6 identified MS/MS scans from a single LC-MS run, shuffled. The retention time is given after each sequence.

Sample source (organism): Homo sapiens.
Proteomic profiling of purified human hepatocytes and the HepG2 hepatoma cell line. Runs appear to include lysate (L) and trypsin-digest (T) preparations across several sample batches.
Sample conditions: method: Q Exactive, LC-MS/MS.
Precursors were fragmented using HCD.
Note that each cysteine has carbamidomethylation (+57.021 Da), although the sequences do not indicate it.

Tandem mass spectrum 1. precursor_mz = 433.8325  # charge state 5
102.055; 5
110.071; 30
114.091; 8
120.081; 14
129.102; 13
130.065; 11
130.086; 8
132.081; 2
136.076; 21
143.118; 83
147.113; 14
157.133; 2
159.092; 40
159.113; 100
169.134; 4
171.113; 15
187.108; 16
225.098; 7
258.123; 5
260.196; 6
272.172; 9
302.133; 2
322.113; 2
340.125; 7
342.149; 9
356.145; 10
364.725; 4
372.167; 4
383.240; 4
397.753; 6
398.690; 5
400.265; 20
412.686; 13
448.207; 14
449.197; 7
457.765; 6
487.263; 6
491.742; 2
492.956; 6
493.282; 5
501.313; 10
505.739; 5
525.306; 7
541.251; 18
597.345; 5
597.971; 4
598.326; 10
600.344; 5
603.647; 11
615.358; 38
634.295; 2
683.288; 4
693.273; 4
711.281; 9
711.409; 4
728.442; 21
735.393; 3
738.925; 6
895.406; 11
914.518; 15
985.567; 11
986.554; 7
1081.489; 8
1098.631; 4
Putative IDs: {"AVSVDSHFSHLAWINTPRK": 0.99}
Annotation:
* 147.113 = y1
* 400.265 = y3
* 501.313 = y4
* 615.358 = y5
* 728.442 = y6
* 364.725 = y6^2
* 914.518 = y7
* 457.765 = y7^2
* 985.567 = y8
* 493.282 = y8^2
* 1098.631 = y9
* 603.647 = y15^3
* 171.113 = b2
* 129.102 = y1-H2O
* 130.086 = y1-NH3
* 383.240 = y3-NH3
* 597.345 = y5-H2O
* 598.326 = y5-NH3
* 711.409 = y6-NH3
* 143.118 = a2
* 159.113 = int. VS-CO
* 187.108 = int. VS
* 225.098 = int. SH
* 258.123 = int. AW
* 302.133 = int. SVD
* 322.113 = int. DSH-H2O
* 340.125 = int. DSH
* 372.167 = int. SHF
* 110.071 = H immonium
* 120.081 = F immonium
* 159.092 = W immonium
Eluted at 91.2 min

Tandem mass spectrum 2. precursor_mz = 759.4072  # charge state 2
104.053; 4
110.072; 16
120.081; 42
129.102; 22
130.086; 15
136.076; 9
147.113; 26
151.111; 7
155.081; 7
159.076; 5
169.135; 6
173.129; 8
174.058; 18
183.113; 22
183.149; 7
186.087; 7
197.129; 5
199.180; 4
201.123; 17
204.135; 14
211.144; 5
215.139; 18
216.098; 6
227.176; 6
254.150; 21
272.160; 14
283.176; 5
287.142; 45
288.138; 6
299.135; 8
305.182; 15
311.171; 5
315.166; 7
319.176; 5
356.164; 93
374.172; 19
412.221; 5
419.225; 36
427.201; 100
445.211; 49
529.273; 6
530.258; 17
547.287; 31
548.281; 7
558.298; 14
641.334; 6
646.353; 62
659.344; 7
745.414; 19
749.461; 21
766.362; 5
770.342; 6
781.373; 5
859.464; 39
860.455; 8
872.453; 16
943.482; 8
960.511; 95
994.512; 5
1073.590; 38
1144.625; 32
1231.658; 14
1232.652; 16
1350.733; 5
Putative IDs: {"[+42.0106]-MLSAITNVVQNTGK": 0.99}
Annotation:
* 147.113 = y1
* 204.135 = y2
* 305.182 = y3
* 419.225 = y4
* 547.287 = y5
* 646.353 = y6
* 745.414 = y7
* 859.464 = y8
* 960.511 = y9
* 1073.590 = y10
* 1144.625 = y11
* 1231.658 = y12
* 174.058 = b1
* 287.142 = b2
* 374.172 = b3
* 445.211 = b4
* 558.298 = b5
* 659.344 = b6
* 872.453 = b8
* 129.102 = y1-H2O
* 130.086 = y1-NH3
* 529.273 = y5-H2O
* 530.258 = y5-NH3
* 943.482 = y9-NH3
* 356.164 = b3-H2O
* 427.201 = b4-H2O
* 641.334 = b6-H2O
* 159.076 = int. SA
* 173.129 = int. LS-CO
* 183.113 = int. LS-H2O
* 197.129 = int. IT-H2O
* 201.123 = int. LS
* 215.139 = int. IT
* 216.098 = int. TN
* 254.150 = int. LSA-H2O
* 272.160 = int. LSA
* 315.166 = int. TNV
* 104.053 = M immonium
* 1232.652 = y12+i
Eluted at 209.3 min

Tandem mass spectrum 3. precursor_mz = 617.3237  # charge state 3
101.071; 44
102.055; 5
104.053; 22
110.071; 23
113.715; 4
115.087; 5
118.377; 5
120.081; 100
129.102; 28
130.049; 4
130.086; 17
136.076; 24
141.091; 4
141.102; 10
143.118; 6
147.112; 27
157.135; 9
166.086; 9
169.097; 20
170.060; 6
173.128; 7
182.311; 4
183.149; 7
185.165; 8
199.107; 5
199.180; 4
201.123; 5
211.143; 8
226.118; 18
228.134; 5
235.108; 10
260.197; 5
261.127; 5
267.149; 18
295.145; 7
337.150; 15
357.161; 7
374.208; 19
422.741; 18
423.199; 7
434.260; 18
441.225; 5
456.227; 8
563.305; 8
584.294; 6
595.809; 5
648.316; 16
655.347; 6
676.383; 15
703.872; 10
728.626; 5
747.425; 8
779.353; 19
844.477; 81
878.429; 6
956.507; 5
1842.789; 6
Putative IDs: {"FFQPQMVQPALESSLK": 0.99}
Annotation:
* 147.112 = y1
* 260.197 = y2
* 434.260 = y4
* 563.305 = y5
* 676.383 = y6
* 747.425 = y7
* 844.477 = y8
* 422.741 = y8^2
* 295.145 = b2
* 423.199 = b3
* 648.316 = b5
* 779.353 = b6
* 878.429 = b7
* 129.102 = y1-H2O
* 130.086 = y1-NH3
* 267.149 = a2
* 141.102 = int. PA-CO
* 169.097 = int. PA
* 173.128 = int. SL-CO
* 201.123 = int. SL
* 226.118 = int. QP
* 228.134 = int. VQ
* 357.161 = int. PQM
* 456.227 = int. PQMV
* 101.071 = Q immonium
* 102.055 = E immonium
* 104.053 = M immonium
* 120.081 = F immonium
Eluted at 158.6 min

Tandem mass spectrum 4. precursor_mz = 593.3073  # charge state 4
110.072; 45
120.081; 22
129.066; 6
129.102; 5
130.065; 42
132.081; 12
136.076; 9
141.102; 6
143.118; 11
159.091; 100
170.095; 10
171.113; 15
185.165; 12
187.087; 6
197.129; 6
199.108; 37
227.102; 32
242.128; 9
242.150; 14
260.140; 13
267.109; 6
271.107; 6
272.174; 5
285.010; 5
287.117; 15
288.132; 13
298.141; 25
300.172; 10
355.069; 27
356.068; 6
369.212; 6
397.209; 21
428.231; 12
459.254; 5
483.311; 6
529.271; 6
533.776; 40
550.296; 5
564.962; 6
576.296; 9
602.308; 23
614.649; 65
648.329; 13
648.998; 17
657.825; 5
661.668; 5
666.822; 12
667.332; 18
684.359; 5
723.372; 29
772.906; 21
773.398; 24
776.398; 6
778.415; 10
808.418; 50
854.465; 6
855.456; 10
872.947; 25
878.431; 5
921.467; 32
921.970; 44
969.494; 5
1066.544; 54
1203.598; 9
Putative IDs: {"AGLWTPEAVIEHPDAVRQLHM": 0.99}
Annotation:
* 287.117 = y2
* 684.359 = y5
* 854.465 = y7
* 969.494 = y8
* 1066.544 = y9
* 533.776 = y9^2
* 1203.598 = y10
* 602.308 = y10^2
* 666.822 = y11^2
* 723.372 = y12^2
* 772.906 = y13^2
* 808.418 = y14^2
* 872.947 = y15^2
* 921.467 = y16^2
* 614.649 = y16^3
* 648.329 = y17^3
* 129.066 = b2
* 242.150 = b3
* 428.231 = b4
* 529.271 = b5
* 921.970 = b17^2
* 667.332 = y5-NH3
* 657.825 = y11-H2O^2
* 143.118 = int. GL-CO
* 171.113 = int. GL
* 199.108 = int. TP
* 227.102 = int. PE
* 260.140 = int. WT-CO
* 267.109 = int. EH
* 272.174 = int. LW-CO
* 288.132 = int. WT
* 298.141 = int. PEA
* 300.172 = int. LW
* 397.209 = int. PEAV
* 110.072 = H immonium
* 159.091 = W immonium
Eluted at 174.4 min

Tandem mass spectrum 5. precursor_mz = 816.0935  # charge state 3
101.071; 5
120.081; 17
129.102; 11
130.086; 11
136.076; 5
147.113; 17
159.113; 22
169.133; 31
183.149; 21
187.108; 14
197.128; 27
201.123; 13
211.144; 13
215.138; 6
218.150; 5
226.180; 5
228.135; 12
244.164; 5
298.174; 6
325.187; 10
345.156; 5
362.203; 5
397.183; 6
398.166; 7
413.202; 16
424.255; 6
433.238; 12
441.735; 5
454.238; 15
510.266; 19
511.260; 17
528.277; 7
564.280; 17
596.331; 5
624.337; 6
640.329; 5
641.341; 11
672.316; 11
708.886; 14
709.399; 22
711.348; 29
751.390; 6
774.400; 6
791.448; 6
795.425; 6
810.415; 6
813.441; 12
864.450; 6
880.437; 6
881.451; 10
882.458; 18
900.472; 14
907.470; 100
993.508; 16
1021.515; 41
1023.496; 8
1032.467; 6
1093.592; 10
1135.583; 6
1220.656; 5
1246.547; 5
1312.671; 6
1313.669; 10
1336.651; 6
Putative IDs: {"SVGGNIITASPISDLNPVFMASGAK": 0.99}
Annotation:
* 147.113 = y1
* 218.150 = y2
* 362.203 = y4
* 433.238 = y5
* 564.280 = y6
* 711.348 = y7
* 810.415 = y8
* 907.470 = y9
* 454.238 = y9^2
* 1021.515 = y10
* 511.260 = y10^2
* 1336.651 = y13
* 187.108 = b2
* 528.277 = b6
* 813.441 = b9
* 900.472 = b10
* 1312.671 = b14
* 129.102 = y1-H2O
* 130.086 = y1-NH3
* 201.123 = y2-NH3
* 397.183 = b5-H2O
* 398.166 = b5-NH3
* 510.266 = b6-H2O
* 624.337 = b7-NH3
* 882.458 = b10-H2O
* 1093.592 = b12-NH3
* 159.113 = a2
* 169.133 = int. PV-CO
* 183.149 = int. PI-CO
* 197.128 = int. PV
* 211.144 = int. PI
* 215.138 = int. IT
* 228.135 = int. NI
* 298.174 = int. SPI
* 325.187 = int. LNP
* 413.202 = int. PISD
* 424.255 = int. LNPV
* 640.329 = int. PISDLN
* 120.081 = F immonium
Eluted at 208.3 min

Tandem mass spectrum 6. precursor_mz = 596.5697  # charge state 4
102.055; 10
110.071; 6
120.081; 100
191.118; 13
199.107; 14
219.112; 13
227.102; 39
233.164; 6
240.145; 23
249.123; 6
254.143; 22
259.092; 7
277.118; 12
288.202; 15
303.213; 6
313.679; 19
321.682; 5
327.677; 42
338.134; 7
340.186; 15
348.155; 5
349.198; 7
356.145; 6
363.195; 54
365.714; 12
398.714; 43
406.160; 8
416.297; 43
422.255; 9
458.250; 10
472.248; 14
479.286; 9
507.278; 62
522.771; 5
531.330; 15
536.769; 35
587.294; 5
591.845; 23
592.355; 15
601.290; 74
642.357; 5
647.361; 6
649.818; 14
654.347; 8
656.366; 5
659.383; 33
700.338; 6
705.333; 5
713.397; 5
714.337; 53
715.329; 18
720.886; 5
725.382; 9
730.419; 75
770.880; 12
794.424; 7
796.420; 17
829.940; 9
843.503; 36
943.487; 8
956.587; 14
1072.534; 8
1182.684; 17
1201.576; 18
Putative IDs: {"VRGGHFAAFEEPELLAQDIRK": 0.99}
Annotation:
* 303.213 = y2
* 416.297 = y3
* 531.330 = y4
* 659.383 = y5
* 730.419 = y6
* 365.714 = y6^2
* 843.503 = y7
* 422.255 = y7^2
* 956.587 = y8
* 1182.684 = y10
* 591.845 = y10^2
* 656.366 = y11^2
* 720.886 = y12^2
* 794.424 = y13^2
* 829.940 = y14^2
* 507.278 = b5
* 254.143 = b5^2
* 654.347 = b6
* 327.677 = b6^2
* 725.382 = b7
* 363.195 = b7^2
* 796.420 = b8
* 398.714 = b8^2
* 943.487 = b9
* 472.248 = b9^2
* 1072.534 = b10
* 536.769 = b10^2
* 1201.576 = b11
* 601.290 = b11^2
* 649.818 = b12^2
* 714.337 = b13^2
* 770.880 = b14^2
* 642.357 = y5-NH3
* 321.682 = y5-NH3^2
* 713.397 = y6-NH3
* 647.361 = y11-H2O^2
* 120.081 = b2-NH3^2
* 705.333 = b13-H2O^2
* 479.286 = a5
* 191.118 = int. FA-CO
* 199.107 = int. EP-CO
* 219.112 = int. FA
* 227.102 = int. EP
* 249.123 = int. FE-CO
* 259.092 = int. EE
* 277.118 = int. FE
* 338.134 = int. EEP-H2O
* 340.186 = int. PEL
* 348.155 = int. AFE
* 356.145 = int. EEP
* 406.160 = int. FEE
* 102.055 = E immonium
* 110.071 = H immonium
Eluted at 118.6 min